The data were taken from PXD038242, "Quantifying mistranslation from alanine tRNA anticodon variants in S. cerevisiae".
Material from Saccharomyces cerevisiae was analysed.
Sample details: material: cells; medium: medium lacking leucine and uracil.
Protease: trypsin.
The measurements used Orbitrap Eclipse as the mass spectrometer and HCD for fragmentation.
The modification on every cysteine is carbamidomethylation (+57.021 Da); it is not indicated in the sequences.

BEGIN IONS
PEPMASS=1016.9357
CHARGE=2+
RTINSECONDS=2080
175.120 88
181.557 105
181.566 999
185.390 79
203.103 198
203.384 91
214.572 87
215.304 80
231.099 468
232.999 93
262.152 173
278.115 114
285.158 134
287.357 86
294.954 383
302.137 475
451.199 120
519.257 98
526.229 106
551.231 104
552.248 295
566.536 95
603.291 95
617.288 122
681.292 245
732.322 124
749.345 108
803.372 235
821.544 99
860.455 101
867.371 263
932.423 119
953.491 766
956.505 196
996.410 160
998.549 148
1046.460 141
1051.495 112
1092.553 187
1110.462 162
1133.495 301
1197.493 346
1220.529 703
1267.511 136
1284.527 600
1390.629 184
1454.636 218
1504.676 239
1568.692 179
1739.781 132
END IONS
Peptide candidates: {"TEAYNK(ac)SSNEWETM(ox)ER": "secure, 99%"}
Modifications: acetylation on K6 and oxidation on M14; Chemical formula: C84H125N23O34S; Theoretical neutral mass: 2031.8480 Da; Precursor error: +4.3 ppm; Explained intensity: 57%; Backbone bonds with an ion: 13 of 15; Protein's organism: Saccharomyces cerevisiae
Explained peaks:
y(1): 175.120
y(3): 451.199
y(4): 552.248
y(5): 681.292
y(6): 867.371
y(7): 996.410
y(8): 1110.462
y(9): 1197.493
y(10): 1284.527
y(11): 1454.636
y(12): 1568.692
b(2): 231.099
b(3): 302.137
b(6): 749.345
y(6)-64: 803.372
y(7)-64: 932.423
y(8)-64: 1046.460
y(9)-64: 1133.495
y(10)-64: 1220.529
y(10)-17: 1267.511
y(11)-64: 1390.629
y(12)-64: 1504.676
b(6)-17: 732.322
a(2): 203.103
internal-AYNK(ac): 519.257